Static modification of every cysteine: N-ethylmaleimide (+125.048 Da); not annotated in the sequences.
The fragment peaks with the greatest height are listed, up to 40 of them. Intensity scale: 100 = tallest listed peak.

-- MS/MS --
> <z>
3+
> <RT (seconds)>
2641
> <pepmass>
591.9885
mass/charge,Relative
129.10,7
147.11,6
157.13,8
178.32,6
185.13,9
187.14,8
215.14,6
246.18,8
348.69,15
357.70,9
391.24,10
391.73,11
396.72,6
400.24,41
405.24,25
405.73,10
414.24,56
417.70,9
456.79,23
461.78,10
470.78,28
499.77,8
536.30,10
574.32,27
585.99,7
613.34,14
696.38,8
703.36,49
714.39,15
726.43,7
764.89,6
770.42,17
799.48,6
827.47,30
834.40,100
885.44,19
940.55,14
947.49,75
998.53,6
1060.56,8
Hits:
#1 KREAQTLLMEAQEVK, 0.99
Mods: none
Precursor mass error: -1.0 ppm
Intensity explained: 69%
Peak assignments: 834.40 = y7; 947.49 = y8; 703.36 = y6; 827.47 = b7; 470.78 = b8 2+; 574.32 = y5; 405.24 = b7-H2O 2+; 348.69 = b6-H2O 2+; 714.39 = b6; 940.55 = b8; 613.34 = b5; 405.73 = b7-NH3 2+; 536.30 = b9 2+; 461.78 = b8-H2O 2+; 417.70 = y7 2+; 357.70 = b6 2+; 696.38 = b6-H2O; 187.14 = int. TL-CO; 246.18 = y2; 1060.56 = y9; 129.10 = y1-H2O; 585.99 = precursor-H2O 3+; 799.48 = a7; 147.11 = y1; 764.89 = b13 2+; 215.14 = int. TL

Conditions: Species listed for the study: Yarrowia lipolytica and Rhodotorula toruloides. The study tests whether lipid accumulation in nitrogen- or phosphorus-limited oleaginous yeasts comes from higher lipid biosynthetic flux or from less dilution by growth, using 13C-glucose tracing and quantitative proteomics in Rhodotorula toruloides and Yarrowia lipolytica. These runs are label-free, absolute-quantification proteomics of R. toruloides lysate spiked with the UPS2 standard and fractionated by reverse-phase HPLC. Experimental condition: strain: IFO0880; material: cells; method: label-free data-dependent acquisition, Orbitrap Fusion Lumos. The sample was digested using trypsin. Fragmentation | HCD.